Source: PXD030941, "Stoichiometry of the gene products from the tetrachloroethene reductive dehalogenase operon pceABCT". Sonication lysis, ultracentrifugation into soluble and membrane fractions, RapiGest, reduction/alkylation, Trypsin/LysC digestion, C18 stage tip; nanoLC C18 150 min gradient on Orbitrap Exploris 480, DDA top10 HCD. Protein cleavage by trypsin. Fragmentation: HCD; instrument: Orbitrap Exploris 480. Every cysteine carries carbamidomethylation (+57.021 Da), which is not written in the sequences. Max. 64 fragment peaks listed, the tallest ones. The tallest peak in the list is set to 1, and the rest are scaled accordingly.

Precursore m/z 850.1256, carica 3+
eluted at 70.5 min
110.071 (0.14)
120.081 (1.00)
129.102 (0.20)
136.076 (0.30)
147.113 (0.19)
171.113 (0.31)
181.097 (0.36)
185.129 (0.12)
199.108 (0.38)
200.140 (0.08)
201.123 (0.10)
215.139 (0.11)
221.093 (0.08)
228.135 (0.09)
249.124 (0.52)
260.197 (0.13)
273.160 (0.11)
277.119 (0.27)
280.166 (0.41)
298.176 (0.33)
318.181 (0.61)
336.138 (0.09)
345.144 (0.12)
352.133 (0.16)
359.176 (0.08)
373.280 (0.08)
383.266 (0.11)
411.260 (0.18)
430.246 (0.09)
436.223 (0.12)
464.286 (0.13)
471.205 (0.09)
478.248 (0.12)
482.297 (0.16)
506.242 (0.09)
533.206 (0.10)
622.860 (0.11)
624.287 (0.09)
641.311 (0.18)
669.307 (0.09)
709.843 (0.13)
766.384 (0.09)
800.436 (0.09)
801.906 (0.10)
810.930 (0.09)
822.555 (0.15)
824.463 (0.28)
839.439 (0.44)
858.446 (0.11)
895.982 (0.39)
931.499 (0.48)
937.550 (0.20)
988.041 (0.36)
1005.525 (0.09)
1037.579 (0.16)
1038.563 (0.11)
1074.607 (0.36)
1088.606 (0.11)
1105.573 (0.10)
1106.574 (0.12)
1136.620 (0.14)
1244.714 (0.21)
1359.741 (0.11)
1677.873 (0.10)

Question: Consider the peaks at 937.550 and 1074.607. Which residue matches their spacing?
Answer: Spacing 137.057 -> histidine (H), residue mass 137.059.

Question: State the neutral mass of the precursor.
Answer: Result 2547.355 Da; calc: (m/z − 1.00728) × 3.

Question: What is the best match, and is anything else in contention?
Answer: FEPTVLALGNFDGIHLGHQELLK
Chance of being right: 99%

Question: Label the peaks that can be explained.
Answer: 147.113 = y1; 260.197 = y2; 373.280 = y3; 824.463 = y7; 937.550 = y8; 1074.607 = y9; 1244.714 = y11; 622.860 = y11^2; 1359.741 = y12; 810.930 = y14^2; 1677.873 = y15; 839.439 = y15^2; 895.982 = y16^2; 931.499 = y17^2; 988.041 = y18^2; 1037.579 = y19^2; 1136.620 = y21^2; 277.119 = b2; 129.102 = y1-H2O; 249.124 = a2; 171.113 = internal LG; 181.097 = internal PT-H2O; 185.129 = internal LA; 199.108 = internal PT; 201.123 = internal TV; 280.166 = internal PTV-H2O; 298.176 = internal PTV; 411.260 = internal PTVL; 482.297 = internal PTVLA; 110.071 = imm H; 120.081 = imm F

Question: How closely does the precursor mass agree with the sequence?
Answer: Compared with the calculated m/z (850.1235), the error amounts to +2.5 ppm.

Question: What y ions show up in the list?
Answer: y1, y2, y3, y7, y8, y9, y11, y12, y14, y15, y16, y17, y18, y19 and y21.

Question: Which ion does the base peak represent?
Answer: That's imm F at m/z 120.081, in other words the immonium ion of phenylalanine.